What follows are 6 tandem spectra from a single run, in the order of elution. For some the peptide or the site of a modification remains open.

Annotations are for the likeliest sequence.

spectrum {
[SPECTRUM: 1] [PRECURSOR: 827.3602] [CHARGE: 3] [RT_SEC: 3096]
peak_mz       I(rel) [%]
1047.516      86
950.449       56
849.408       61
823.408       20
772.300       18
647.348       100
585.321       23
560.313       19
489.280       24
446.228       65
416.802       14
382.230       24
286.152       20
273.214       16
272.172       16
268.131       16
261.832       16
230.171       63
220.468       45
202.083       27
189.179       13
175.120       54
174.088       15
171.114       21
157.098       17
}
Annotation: internal SN-CO 174.088; y1 175.120; internal SN 202.083; cleaved tag 230.171; y2-NH3 286.152; b2-H3PO4 446.228; y4 489.280; y5 560.313; y6 647.348; b4 772.300; y8 849.408; y9 950.449; y10 1047.516
Call: [TMT6plex]-M[Oxidation]S[Phospho]PMGTASGSNSPTSDSASVQR (good, 85%)
Calculated monoisotopic mass: 2479.0559 Da | Source protein: AN1-type zinc finger protein 5 (Zfand5, O88878)

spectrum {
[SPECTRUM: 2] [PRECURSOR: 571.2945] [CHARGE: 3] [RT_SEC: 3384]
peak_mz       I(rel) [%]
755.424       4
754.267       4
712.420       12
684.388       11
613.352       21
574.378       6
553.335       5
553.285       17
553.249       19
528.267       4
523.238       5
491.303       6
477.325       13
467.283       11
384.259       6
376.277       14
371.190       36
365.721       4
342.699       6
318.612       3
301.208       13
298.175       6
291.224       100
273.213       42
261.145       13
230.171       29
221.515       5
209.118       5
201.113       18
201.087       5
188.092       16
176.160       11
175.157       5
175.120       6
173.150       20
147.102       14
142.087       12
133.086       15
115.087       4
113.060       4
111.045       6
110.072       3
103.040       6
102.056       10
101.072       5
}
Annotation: Imm-Q 101.072; Imm-E 102.056; cleaved tag 230.171; a1 273.213; b1 301.208; y5-H3PO4²⁺ 365.721; y4²⁺ 371.190; y1 376.277; b3-H2O 467.283; y2 477.325; y3 574.378; b4 613.352; b5 684.388; b6 755.424
Call: [TMT6plex]-APSQAAESS[Phospho]PTK[TMT6plex] (fair, 70%); [TMT6plex]-APSQAAES[Phospho]SPTK[TMT6plex] (speculative, 30%)
Localization is not certain.
Source protein: RalBP1-associated Eps domain-containing protein 2 (Reps2, Q80XA6)

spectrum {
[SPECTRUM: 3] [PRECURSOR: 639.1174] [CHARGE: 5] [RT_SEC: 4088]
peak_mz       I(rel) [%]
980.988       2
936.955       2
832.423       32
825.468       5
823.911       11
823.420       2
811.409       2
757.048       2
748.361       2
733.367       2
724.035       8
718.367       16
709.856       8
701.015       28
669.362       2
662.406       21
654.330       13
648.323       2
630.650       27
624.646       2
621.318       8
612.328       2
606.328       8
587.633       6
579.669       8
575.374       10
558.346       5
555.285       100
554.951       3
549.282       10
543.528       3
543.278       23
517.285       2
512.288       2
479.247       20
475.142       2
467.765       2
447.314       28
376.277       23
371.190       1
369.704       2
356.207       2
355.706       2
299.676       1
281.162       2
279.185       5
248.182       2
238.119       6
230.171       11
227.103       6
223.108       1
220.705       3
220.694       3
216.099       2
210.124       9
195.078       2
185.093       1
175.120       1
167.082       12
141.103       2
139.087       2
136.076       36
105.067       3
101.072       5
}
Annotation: Imm-Q 101.072; Imm-Y 136.076; internal SQ 216.099; internal EP 227.103; cleaved tag 230.171; y1 376.277; y2 447.314; b11³⁺ 479.247; b7²⁺ 512.288; b3 517.285; b13³⁺ 555.285; y3-NH3 558.346; y3 575.374; b14³⁺ 587.633; b15³⁺ 630.650; b16³⁺ 654.330; y4 662.406; b11-NH3²⁺ 709.856; b11²⁺ 718.367; b13-H2O²⁺ 823.420; b13-NH3²⁺ 823.911; y5 825.468; b13²⁺ 832.423; b15-NH3²⁺ 936.955; b16²⁺ 980.988
Call: [TMT6plex]-TGEGHRREPADLDPEAAS[Phospho]PAYSQAK[TMT6plex] (firm, 98%)
Calculated monoisotopic mass: 3190.5450 Da | Source protein: Isoform 6 of Unconventional myosin-XVIIIa (Myo18a, Q9JMH9-6)

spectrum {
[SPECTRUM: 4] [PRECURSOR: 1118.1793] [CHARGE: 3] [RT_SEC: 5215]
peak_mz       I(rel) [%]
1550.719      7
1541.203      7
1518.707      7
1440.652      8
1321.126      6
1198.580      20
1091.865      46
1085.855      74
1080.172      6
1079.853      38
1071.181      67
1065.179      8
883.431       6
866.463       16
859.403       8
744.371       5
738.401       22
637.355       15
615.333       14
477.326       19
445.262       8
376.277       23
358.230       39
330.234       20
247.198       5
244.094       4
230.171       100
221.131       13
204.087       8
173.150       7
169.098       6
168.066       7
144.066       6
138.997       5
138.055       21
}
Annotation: cleaved tag 230.171; a1 330.234; b1 358.230; y1 376.277; b2 445.262; y2 477.326; b4-H3PO4 615.333; y3 637.355; y4 738.401; b5-H3PO4 744.371; b6-H3PO4 859.403; y5 866.463; y18²⁺ 1198.580
Call: [TMT6plex]-QSTS[Phospho]EDSLNSTEREQEENIQTC[Carbamidomethyl]TK[TMT6plex] (tentative, 60%); [TMT6plex]-QST[Phospho]SEDSLNSTEREQEENIQTC[Carbamidomethyl]TK[TMT6plex] (speculative, 25%)
Localization is not certain.
Source protein: Transcription factor HIVEP2 (Hivep2, Q3UHF7)

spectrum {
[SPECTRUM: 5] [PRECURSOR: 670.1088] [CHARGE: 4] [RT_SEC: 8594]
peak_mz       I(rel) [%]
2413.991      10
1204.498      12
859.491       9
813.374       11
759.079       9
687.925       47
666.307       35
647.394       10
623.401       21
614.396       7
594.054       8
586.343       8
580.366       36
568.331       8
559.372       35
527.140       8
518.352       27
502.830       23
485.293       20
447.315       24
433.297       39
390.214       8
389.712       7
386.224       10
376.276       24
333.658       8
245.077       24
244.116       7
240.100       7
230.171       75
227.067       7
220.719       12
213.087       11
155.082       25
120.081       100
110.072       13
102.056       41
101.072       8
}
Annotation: Imm-Q 101.072; Imm-E 102.056; Imm-F 120.081; internal ED-H2O 227.067; cleaved tag 230.171; internal ED 245.077; y1 376.276; b2-H3PO4 386.224; y2 447.315; b3-H3PO4 485.293; y5²⁺ 502.830; y3 518.352; y6²⁺ 559.372; b4-H3PO4 586.343; y7-H2O²⁺ 614.396; y7²⁺ 623.401; y4 647.394; b4-H2O 666.307; y8²⁺ 687.925; b5-H2O 813.374; y11²⁺ 859.491; b8 1204.498
Call: [TMT6plex]-SS[Phospho]VTFEDEVEQIK[TMT6plex]EAAK[TMT6plex] (fair, 65%); [TMT6plex]-S[Phospho]SVTFEDEVEQIK[TMT6plex]EAAK[TMT6plex] (speculative, 35%)
Localization is not certain.
Source protein: G-protein coupled receptor 161 (Gpr161, B2RPY5)

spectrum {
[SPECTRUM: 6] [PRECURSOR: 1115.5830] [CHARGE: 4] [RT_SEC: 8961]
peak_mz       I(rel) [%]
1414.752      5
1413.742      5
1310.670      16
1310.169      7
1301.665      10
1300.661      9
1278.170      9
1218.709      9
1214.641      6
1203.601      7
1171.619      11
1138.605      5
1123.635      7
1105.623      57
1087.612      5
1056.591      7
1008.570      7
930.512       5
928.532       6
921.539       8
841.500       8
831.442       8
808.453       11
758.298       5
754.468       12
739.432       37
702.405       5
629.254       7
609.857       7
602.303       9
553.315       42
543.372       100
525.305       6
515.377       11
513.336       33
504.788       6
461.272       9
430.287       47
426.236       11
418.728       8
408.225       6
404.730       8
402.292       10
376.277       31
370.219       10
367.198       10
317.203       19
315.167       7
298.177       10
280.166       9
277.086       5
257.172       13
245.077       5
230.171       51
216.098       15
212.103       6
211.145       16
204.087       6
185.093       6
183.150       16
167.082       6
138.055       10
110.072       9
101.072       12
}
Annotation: Imm-Q 101.072; Imm-H 110.072; internal PS-H2O 167.082; internal LP-CO 183.150; internal PS 185.093; internal LP 211.145; internal PN 212.103; internal SQ 216.098; cleaved tag 230.171; internal DE 245.077; y2²⁺ 257.172; internal M[Oxidation]E 277.086; internal PLS-H2O 280.166; internal PLS 298.177; internal SQV 315.167; b1 317.203; y4²⁺ 370.219; y1 376.277; a2 402.292; y5-H3PO4²⁺ 404.730; internal QPLS 426.236; b2 430.287; y6-H3PO4²⁺ 461.272; y7-H3PO4²⁺ 504.788; y2 513.336; a3 515.377; internal PLSQV 525.305; b3 543.372; y8-H3PO4²⁺ 553.315; y8²⁺ 602.303; y9-H3PO4²⁺ 609.857; internal PNSSQD 629.254; internal K[TMT6plex]SEQ 702.405; y4 739.432; b5 754.468; y5-H3PO4 808.453; b6 841.500; y6-H3PO4 921.539; b7 928.532; y7-H3PO4 1008.570; b8 1056.591; y8-H3PO4 1105.623; b9 1171.619; y8 1203.601; y9-H3PO4 1218.709; b10 1300.661; b19-NH3²⁺ 1301.665; b19²⁺ 1310.169; b19²⁺ M+1 1310.670; b11 1413.742; b11 M+1 1414.752
Call: [TMT6plex]-SLLPNSSQDELM[Oxidation]EVEK[TMT6plex]SEQPLSQVLPSLS[Phospho]PEHK[TMT6plex] (firm, 99%)
Calculated monoisotopic mass: 4458.2850 Da | Source protein: Serine/arginine repetitive matrix protein 2 (Srrm2, Q8BTI8)

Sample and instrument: This sample is of Mus musculus origin. Sample details: method: TMT labelled, phosphopeptide enrichment, LC-MS/MS. Digestion of the proteins employed trypsin. Frag. method: HCD.